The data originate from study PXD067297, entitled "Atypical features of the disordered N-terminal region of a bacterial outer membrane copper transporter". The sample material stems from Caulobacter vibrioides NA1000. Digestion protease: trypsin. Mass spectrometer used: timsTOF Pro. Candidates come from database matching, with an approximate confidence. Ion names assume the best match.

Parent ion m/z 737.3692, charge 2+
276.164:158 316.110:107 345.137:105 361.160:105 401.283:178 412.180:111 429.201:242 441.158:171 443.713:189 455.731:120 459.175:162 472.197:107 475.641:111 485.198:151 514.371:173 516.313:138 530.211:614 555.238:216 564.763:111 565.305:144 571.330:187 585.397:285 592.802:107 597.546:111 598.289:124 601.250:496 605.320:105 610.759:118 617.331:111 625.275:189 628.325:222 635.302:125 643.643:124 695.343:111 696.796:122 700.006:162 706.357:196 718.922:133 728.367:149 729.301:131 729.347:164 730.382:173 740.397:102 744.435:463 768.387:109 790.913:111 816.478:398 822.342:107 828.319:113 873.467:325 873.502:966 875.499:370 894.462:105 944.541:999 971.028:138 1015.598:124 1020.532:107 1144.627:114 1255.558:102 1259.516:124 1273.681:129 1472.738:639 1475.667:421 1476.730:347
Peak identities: {"401.283": "y3", "441.158": "b4-H2O", "459.175": "b4", "514.371": "y4", "530.211": "b5", "585.397": "y5", "601.250": "b6", "628.325": "y12-H2O²⁺", "728.367": "parent-H2O²⁺", "729.301": "b8", "816.478": "y7", "873.502": "y8", "944.541": "y9", "1144.627": "y11", "1273.681": "y12"}
Peptide: AEEEAAGAC(+57.02)ALLLR
Probability: 99%
Modifications: carbamidomethylation on C9 | Molecular formula: C61H104N18O22S | Mass error: -3.7 ppm | Intensity explained: 39% | Bonds covered: 10 of 13 | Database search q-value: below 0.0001 | Organism: Caulobacter vibrioides | Observed mass: 1472.724 Da